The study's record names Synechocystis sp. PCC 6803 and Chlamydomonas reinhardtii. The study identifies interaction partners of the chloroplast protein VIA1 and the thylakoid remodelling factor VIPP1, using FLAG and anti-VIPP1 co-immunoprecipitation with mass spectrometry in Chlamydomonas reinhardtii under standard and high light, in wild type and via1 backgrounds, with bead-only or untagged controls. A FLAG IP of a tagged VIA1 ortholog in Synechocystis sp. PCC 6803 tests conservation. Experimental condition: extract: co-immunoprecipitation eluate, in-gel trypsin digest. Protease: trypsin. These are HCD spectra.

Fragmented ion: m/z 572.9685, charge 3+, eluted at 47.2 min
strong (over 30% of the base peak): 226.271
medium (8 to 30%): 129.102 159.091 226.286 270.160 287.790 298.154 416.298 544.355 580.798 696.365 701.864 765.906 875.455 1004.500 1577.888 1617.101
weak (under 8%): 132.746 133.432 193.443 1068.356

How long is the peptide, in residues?
The peptide is 14 residues long.

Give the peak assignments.
y1-H2O (129.102); imm(W) (159.091); b2-NH3 (298.154); y3 (416.298); y4 (544.355); y10²⁺ (580.798); b6-NH3 (696.365); y12²⁺ (701.864); y13²⁺ (765.906); y7 (875.455); y8 (1004.500)

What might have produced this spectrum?
* WKELGVEDSEQLRK: high, 99%